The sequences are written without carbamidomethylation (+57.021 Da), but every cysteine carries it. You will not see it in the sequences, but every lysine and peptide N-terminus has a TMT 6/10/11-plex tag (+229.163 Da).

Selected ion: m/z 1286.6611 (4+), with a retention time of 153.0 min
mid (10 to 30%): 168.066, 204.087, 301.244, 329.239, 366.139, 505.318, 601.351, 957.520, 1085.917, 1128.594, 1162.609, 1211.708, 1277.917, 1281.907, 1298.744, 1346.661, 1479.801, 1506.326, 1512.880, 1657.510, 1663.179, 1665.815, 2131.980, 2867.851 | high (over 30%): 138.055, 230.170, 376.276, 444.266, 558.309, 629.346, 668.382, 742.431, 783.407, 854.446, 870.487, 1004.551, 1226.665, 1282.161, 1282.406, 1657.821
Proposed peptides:
  VDNALQSGNSQESVTEQDSKDSTYSLSSTLTLSKADYEK with an M+1 precursor (confidence 0.55)
  VDNALQSGNSQESVTEQ[Deamidated]DSKDSTYSLSSTLTLSKADYEK (confidence 0.15)
  VDNALQSGNSQ[Deamidated]ESVTEQDSKDSTYSLSSTLTLSKADYEK (confidence 0.15)
Peaks accounted for under the best match:
whole tag: 230.170
a1: 301.244
b1: 329.239
y1: 376.276
b2: 444.266
y2: 505.318
b3: 558.309
a4: 601.351
b4: 629.346
y3: 668.382
b5: 742.431
y4: 783.407
y5: 854.446
b6: 870.487
b7: 957.520
y21³⁺: 1004.551
b9: 1128.594
y6: 1211.708
y18²⁺: 1226.665
precursor-H2O⁴⁺: 1281.907
precursor-NH3⁴⁺: 1282.161
precursor-NH3⁴⁺ M+1: 1282.406
y7: 1298.744
y21²⁺: 1506.326
y9: 1512.880
b18: 2131.980

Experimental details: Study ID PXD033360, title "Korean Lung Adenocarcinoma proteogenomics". Sample source (organism): Homo sapiens. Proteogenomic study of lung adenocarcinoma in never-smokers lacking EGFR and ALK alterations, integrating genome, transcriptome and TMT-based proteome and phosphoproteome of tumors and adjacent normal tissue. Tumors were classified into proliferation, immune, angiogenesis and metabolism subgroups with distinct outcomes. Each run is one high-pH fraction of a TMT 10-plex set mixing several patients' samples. Experimental condition: material: lung tissue; clinical group: never-smoker lung adenocarcinoma without EGFR or ALK alteration; extract: tryptic peptides, high-pH reversed-phase fraction, global proteome; fraction: 24. Proteins were cut into peptides with trypsin. Tandem mass spectra were obtained on Q Exactive by means of HCD fragmentation.